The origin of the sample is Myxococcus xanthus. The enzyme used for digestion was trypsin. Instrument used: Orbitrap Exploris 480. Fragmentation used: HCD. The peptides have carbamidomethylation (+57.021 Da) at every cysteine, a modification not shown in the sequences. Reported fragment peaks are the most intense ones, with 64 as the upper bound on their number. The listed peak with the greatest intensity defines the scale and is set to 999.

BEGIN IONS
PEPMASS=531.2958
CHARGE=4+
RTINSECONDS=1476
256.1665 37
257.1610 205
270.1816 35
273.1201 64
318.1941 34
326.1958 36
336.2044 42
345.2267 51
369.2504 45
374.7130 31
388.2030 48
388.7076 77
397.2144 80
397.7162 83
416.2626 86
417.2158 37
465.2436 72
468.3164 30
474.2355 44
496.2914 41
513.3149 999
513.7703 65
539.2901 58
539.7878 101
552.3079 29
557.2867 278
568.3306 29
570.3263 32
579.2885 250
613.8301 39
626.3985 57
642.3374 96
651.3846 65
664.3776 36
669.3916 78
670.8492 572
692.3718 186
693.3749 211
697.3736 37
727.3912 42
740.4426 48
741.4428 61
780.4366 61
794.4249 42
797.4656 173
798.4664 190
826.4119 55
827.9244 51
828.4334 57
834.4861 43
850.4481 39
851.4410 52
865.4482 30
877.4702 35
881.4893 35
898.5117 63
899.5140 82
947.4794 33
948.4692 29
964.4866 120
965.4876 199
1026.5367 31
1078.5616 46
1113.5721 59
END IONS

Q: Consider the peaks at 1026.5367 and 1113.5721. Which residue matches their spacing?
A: Spacing 87.0354 -> serine (S), residue mass 87.0320.

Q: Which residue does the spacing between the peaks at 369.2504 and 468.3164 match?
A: Observed difference: 99.0660. Matching residue: valine (V). Residue mass: 99.0684.

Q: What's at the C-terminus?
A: Lysine (K).

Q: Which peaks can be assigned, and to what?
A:
m/z 256.1665: b3
m/z 270.1816: int. GVI
m/z 369.2504: b4
m/z 468.3164: b5
m/z 513.7703: y8^2
m/z 557.2867: y9^2
m/z 568.3306: y4
m/z 613.8301: y10^2
m/z 642.3374: y11^2
m/z 651.3846: b8-H2O
m/z 669.3916: b8
m/z 670.8492: y12^2
m/z 697.3736: y5
m/z 727.3912: y13^2
m/z 826.4119: y6
m/z 827.9244: y16^2
m/z 828.4334: y16^2 13C
m/z 877.4702: y17^2
m/z 1026.5367: y8
m/z 1113.5721: y9

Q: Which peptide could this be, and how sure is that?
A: VGVIVGSGIGGISSLEEQHRK (99%)
Probably mixed in: HVVENLTGNLPALGR (3+, m/z 530.63): b3 336.2044, y3 345.2267, y4 416.2626, b4 465.2436, y5 513.3149, b5 579.2885, y6 626.3985, b6 692.3718, y7 740.4426, y8 797.4656, y9 898.5117, b9 964.4866